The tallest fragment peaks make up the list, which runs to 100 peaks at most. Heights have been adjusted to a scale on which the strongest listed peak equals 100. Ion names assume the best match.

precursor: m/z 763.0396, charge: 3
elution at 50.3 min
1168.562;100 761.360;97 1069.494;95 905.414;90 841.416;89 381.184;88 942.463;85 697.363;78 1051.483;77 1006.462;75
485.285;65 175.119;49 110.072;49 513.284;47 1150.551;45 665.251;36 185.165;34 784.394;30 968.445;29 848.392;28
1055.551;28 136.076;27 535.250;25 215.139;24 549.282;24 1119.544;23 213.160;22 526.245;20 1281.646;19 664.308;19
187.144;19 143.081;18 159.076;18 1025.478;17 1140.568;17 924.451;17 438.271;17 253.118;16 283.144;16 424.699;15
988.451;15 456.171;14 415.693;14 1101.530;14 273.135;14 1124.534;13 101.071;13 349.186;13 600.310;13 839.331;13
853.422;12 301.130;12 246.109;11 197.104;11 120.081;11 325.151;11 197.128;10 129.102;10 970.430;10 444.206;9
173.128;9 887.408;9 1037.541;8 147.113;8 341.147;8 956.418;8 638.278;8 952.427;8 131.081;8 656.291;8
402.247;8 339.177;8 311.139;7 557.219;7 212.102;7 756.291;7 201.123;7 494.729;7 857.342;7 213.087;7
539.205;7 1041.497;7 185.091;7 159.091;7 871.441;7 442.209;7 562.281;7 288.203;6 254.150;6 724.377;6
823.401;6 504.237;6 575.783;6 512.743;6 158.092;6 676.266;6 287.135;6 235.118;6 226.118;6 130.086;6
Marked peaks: y1 +R 175.119, y2 +I 288.203, y3 +N 402.247, y4 +M(ox) 549.282, y5 +D 664.308, y6 +P 761.360, y6^2 381.184, y7 +S 848.392, y7^2 424.699, y8 +G 905.414, y9 +T 1006.462, y10 +I 1119.544, b2 +VI 213.160, b4 +YH 513.284, b6 +PN 724.377, b7 +E 853.422, b8 +D 968.445, b9 +T 1069.494, b9^2 535.250, b10 +V 1168.562, b11 +I 1281.646, y1-17 158.092, y5-64 600.310, y6-64 697.363, y6-64^2 349.186, y7-64 784.394, y7-18^2 415.693, y8-64 841.416, y8-18 887.408, y8-18^2 444.206, y9-64 942.463, y9-18 988.451, y9-18^2 494.729, y10-64 1055.551, y10-18 1101.530, b9-18 1051.483, b9-18^2 526.245, b10-18 1150.551, b10-18^2 575.783, a2 185.165, a4 485.285, a9 1041.497, a10 1140.568, int TG-28 131.081, int TG 159.076, int TV-28 173.128, int SP 185.091, int IT-28 187.144, int IT-18 197.128, int TV 201.123, int PN 212.102, int PD 213.087, int IT 215.139, int HP 235.118, int TGS 246.109, int YH-28 273.135, int YH 301.130, int PNE 341.147, int PNED 456.171, int PNEDT 557.219, int PNEDTV 656.291, imm H 110.072, imm Y 136.076
Sequence: VIYHPNEDTVITGSPDM(ox)NIR
Confidence in the match: very strong
Molecular formula: C98H155N27O34S | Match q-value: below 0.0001 | Protein match: Pre-mRNA-processing factor 19 (Prp19, Q7KLW9) | Residues: 271-290 | Protein's organism: Drosophila melanogaster | Stretches of unproven order: V1-I2, Y3-H4, P5-N6

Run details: The sample derives from Drosophila melanogaster. Cleavage enzyme: trypsin. Measured on Q Exactive (HCD).